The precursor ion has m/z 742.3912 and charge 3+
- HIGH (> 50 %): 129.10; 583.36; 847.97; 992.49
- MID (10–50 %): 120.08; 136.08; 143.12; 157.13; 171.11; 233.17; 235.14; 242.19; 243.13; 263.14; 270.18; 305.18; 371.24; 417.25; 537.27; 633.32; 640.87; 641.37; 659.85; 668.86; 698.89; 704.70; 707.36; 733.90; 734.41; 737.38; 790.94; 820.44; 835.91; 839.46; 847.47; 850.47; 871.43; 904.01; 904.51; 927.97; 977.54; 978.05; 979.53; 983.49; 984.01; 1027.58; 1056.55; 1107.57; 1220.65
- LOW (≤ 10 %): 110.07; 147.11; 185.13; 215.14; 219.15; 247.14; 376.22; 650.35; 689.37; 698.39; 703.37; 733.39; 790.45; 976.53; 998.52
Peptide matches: {"LKELADVESIEGVISSLDGTK + a sodium ion in place of a proton (+21.982 Da) (site open)": "90%"}
Source protein: A-type ATP synthase subunit C (atpC, Q6LYE9)
Protein's organism: Methanococcus maripaludis
Observed mass: 2224.152 Da
Peak labels: {"y1-H2O": 129.10, "y1": 147.11, "b2": 242.19, "internal GVI": 270.18, "y3": 305.18, "b7-H2O^2": 376.22, "b13^2": 703.37, "y20^3": 704.70, "y7": 707.36, "y8": 820.44, "y16^2": 835.91, "y17^2": 871.43, "y18^2": 927.97, "y10": 976.53, "y19-H2O^2": 983.49, "y19^2": 992.49}

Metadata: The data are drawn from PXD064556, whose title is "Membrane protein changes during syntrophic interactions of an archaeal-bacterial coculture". Organisms in this study: Nitratidesulfovibrio vulgaris str. Hildenborough and Methanococcus maripaludis S2. Experimental condition: treatment: monoculture; material: whole cells; medium: CCMA medium, anaerobic, 37 °C; time: stationary phase. Peptides were produced with trypsin as the protease. Which instrument and fragmentation? Orbitrap Exploris 480 and HCD.